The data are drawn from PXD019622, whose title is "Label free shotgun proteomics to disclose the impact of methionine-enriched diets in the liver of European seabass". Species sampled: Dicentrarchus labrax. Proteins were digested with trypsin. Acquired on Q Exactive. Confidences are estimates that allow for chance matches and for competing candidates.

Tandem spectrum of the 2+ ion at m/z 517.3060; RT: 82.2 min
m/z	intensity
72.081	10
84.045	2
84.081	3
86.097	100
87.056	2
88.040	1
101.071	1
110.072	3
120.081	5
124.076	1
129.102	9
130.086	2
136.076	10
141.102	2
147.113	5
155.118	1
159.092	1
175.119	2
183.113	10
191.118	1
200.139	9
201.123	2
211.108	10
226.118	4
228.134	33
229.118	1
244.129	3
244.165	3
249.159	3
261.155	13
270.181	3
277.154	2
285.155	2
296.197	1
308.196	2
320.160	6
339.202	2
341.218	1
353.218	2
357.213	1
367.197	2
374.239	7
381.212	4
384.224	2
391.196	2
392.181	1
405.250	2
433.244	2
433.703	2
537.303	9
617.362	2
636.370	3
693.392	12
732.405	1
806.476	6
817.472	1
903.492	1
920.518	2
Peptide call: INLGVYLNK (0.99)
Matched intensity: 82%
Observed mass: 1032.597 Da
Stretches of unproven order: none
Fragment ions:
72.081	10	V immonium
84.045	2	n/a
84.081	3	K-NH3 immonium
86.097	100	L/I immonium
87.056	2	N immonium
88.040	1	n/a
101.071	1	n/a
110.072	3	n/a
120.081	5	n/a
124.076	1	n/a
129.102	9	y(1)-H2O
130.086	2	y(1)-NH3
136.076	10	Y immonium
141.102	2	n/a
147.113	5	y(1)
155.118	1	n/a
159.092	1	n/a
175.119	2	n/a
183.113	10	n/a
191.118	1	n/a
200.139	9	a(2)
201.123	2	n/a
211.108	10	b(2)-NH3
226.118	4	n/a
228.134	33	b(2)
229.118	1	n/a
244.129	3	y(2)-NH3
244.165	3	n/a
249.159	3	int(YL-CO)
261.155	13	y(2)
270.181	3	int(LGV)
277.154	2	int(YL)
285.155	2	int(NLG)
296.197	1	n/a
308.196	2	n/a
320.160	6	int(GVY)
339.202	2	n/a
341.218	1	b(3)
353.218	2	n/a
357.213	1	y(3)-NH3
367.197	2	n/a
374.239	7	y(3)
381.212	4	b(4)-NH3
384.224	2	int(NLGV)
391.196	2	int(YLN)
392.181	1	n/a
405.250	2	n/a
433.244	2	int(LGVY)
433.703	2	n/a
537.303	9	y(4)
617.362	2	n/a
636.370	3	y(5)
693.392	12	y(6)
732.405	1	n/a
806.476	6	y(7)
817.472	1	n/a
903.492	1	y(8)-NH3
920.518	2	y(8)